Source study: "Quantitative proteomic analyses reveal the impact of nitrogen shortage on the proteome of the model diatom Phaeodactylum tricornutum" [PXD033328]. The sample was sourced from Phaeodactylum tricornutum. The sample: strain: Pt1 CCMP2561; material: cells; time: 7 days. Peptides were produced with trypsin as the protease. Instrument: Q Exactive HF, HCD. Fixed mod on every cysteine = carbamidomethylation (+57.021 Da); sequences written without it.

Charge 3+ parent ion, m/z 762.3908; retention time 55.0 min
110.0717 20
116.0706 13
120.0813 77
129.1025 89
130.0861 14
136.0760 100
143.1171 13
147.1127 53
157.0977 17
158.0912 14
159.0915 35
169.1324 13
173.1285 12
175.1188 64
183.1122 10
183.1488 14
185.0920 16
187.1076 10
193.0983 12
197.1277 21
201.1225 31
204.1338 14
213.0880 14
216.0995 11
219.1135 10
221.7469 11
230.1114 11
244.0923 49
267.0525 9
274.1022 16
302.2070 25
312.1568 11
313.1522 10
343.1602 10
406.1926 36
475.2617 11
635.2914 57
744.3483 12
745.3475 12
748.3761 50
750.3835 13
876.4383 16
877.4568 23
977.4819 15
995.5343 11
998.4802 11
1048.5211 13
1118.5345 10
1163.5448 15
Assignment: KPGTPVDISVQDATQLCTQAR - 90%
Mods: only the fixed ones
Formula: C95H161N29O34S
Monoisotopic mass: 2284.1481 Da
Precursor mass error: +1.1 ppm
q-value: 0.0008
Taxon: Phaeodactylum tricornutum
Measured neutral mass: 2284.151 Da
Residues the ladder does not order: K1-Q11, T18-A20
Fragment ions:
| m/z | ion |
|---|---|
| 175.1188 | y1 |
| 635.2914 | y5 |
| 748.3761 | y6 |
| 876.4383 | y7 |
| 1163.5448 | y10 |
| 977.4819 | y8 |
| 158.0912 | y1-NH3 |
| 1048.5211 | y9 |
| 475.2617 | y4 |
| 312.1568 | int. PVD |
| 343.1602 | int. VQD |